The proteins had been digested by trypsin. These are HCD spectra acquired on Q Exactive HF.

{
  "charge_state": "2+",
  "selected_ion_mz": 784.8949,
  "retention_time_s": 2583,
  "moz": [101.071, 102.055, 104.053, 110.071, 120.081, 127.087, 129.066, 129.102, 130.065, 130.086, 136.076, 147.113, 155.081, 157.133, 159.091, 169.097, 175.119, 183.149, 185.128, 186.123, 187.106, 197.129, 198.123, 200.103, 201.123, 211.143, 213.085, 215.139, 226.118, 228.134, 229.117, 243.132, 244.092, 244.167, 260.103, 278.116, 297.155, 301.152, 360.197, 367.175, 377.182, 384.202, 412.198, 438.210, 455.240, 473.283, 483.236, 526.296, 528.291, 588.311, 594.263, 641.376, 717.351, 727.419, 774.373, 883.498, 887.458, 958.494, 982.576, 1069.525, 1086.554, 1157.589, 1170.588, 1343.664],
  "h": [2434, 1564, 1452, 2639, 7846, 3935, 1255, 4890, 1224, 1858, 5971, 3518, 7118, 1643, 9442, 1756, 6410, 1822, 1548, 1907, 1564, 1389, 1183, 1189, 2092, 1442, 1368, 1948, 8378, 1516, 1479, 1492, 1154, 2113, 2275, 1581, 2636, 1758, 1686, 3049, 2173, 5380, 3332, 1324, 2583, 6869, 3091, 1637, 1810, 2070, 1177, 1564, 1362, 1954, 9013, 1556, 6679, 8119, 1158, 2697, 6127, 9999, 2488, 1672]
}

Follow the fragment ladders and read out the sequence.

The 2+ precursor ion, m/z 784.8949, has neutral mass 1567.775 Da.

y fragments, read from the C-terminus, starting with one water and one proton (19.018):
y1 175.119: +156.101 = R
y3 360.197: +185.078 = a gap that could be A + N, or G + Q
y4 473.283: +113.086 = L/I
y5 588.311: +115.028 = D
y6 717.351: +129.040 = E
y7 774.373: +57.022 = G
y8 887.458: +113.085 = L/I
y9 958.494: +71.036 = A
y10 1086.554: +128.060 = Q
y11 1157.589: +71.035 = A
y12 1343.664: +186.075 = W
MH+ - last y ion: 225.12 = a gap that could be P + Q

b ions read from the N-terminal end; the starting point is a proton (1.007):
b2 155.081: +154.074 = a gap that could be G + P
b3 226.118: +71.037 = A
b4 412.198: +186.080 = W
b5 483.236: +71.038 = A

From these steps alone: {154.074}AWAQALGEDL{185.078}R. I and L are not distinguished.

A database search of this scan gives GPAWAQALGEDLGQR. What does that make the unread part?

GP weighs 154.074, for the gap of 154.074.
GQ weighs 185.080, for the gap of 185.078.
Calculated mass 1567.774 Da; observed 1567.775 Da.

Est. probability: 99%
Peak labels: {"175.119": "y1", "360.197": "y3", "473.283": "y4", "588.311": "y5", "717.351": "y6", "774.373": "y7", "887.458": "y8", "958.494": "y9", "1086.554": "y10", "1157.589": "y11", "1343.664": "y12", "155.081": "b2", "226.118": "b3", "412.198": "b4", "483.236": "b5", "1069.525": "y10-NH3", "594.263": "b6-NH3", "127.087": "a2", "198.123": "a3", "384.202": "a4", "455.240": "a5", "157.133": "int AL-CO", "169.097": "int PA", "185.128": "int AL", "200.103": "int AQ", "201.123": "int DL-CO", "229.117": "int DL", "101.071": "Q immonium", "102.055": "E immonium", "159.091": "W immonium"}